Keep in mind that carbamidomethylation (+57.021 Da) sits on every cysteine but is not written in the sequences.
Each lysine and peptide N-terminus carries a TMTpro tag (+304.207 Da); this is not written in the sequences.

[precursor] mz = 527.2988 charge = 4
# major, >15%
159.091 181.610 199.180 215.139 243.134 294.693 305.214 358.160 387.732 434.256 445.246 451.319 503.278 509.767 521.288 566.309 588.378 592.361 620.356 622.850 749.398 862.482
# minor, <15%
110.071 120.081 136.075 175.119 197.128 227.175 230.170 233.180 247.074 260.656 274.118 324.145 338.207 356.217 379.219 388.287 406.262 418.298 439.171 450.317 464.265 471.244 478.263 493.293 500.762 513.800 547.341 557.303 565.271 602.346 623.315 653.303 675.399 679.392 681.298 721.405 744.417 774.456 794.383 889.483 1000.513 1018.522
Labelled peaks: y1 at 451.319 | y2 at 588.378 | y2++ at 294.693 | y3 at 774.456 | y3++ at 387.732 | y4 at 889.483 | y4++ at 445.246 | y5 at 1018.522 | y5++ at 509.767 | y6++ at 566.309 | y7++ at 622.850 | y8++ at 679.392 | b1 at 434.256 | b2 at 521.288 | b3 at 620.356 | b4 at 749.398 | b5 at 862.482 | y3-NH3++ at 379.219 | y5-H2O at 1000.513 | y5-H2O++ at 500.762 | y6-H2O++ at 557.303 | b2-H2O at 503.278 | b3-H2O at 602.346 | a1 at 406.262 | a2 at 493.293 | a3 at 592.361 | a4 at 721.405 | int(LL-CO) at 199.180 | int(EL-CO) at 215.139 | int(LL) at 227.175 | int(EL) at 243.134 | int(WH) at 324.145 | int(ELL-H2O) at 338.207 | int(ELL) at 356.217 | int(LED) at 358.160 | int(DWH) at 439.171 | int(LLED) at 471.244 | immonium H at 110.071 | immonium W at 159.091 | whole tag at 305.214
Ranking:
* ESVELLLEDWHK - 99%
Formula: C84[13C]14H154N18[15N]4O28
Calculated monoisotopic mass: 2105.1654 Da
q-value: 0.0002
Measured neutral mass: 2105.166 Da

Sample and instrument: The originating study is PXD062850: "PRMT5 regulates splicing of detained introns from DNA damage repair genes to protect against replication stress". The analysed material came from Homo sapiens. The study asks why Merkel cell carcinoma cells are sensitive to PRMT5 inhibition. Cells were treated with a PRMT5 inhibitor for 4, 8 or 12 days and profiled by multiplexed TMT proteomics, alongside CRISPR screening and transcriptome analysis of detained intron splicing. Recorded for this sample: material: Merkel cell carcinoma cells. Digestion: trypsin. Instrument and fragmentation method: Orbitrap Eclipse, HCD.